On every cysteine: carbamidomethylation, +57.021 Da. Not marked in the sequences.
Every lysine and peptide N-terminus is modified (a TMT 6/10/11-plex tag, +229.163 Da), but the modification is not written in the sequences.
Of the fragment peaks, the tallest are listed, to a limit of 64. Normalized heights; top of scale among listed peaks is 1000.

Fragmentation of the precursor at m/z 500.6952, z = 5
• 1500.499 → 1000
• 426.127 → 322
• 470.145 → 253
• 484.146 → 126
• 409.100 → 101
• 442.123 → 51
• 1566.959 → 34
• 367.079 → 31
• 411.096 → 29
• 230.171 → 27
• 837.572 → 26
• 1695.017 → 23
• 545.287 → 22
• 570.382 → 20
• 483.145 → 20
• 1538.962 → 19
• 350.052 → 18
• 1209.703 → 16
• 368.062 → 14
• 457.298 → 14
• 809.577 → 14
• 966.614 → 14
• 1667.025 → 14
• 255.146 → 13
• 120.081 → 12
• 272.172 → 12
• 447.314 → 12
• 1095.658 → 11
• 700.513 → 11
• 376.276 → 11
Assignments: 1566.96 b7, 230.17 cleaved tag, 837.57 b3, 1695.02 b8, 545.29 y4, 1538.96 a7, 1209.70 b6, 809.58 a3, 966.61 b4, 1667.03 a8, 255.15 y2-17, 120.08 F immonium, 272.17 y2, 1095.66 b5, 700.51 b2
Top candidate: KLHEENKQFLCIPR
Match confidence: 0.90
Mods: only the fixed ones
Chemical formula: C104[13C]12H190N27[15N]3O28S
Error: -0.2 ppm
Bond coverage: 9 of 13
Precursor neutral mass: 2498.440 Da

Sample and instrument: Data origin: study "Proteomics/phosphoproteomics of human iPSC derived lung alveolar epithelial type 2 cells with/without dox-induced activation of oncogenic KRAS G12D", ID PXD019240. Origin (species): Homo sapiens. Sample details: strain: iPSC line with NKX2-1 GFP and SFTPC tdTomato reporters; material: iPSC-derived alveolar epithelial type 2 cells; genotype: doxycycline-inducible KRAS G12D in AAVS1; extract: whole proteome; tmt mix: doxycycline vs vehicle. The proteins underwent trypsin digestion. The data come from Q Exactive HF-X. Fragment peaks have been charge-reduced to 1+ wherever their charge could be determined.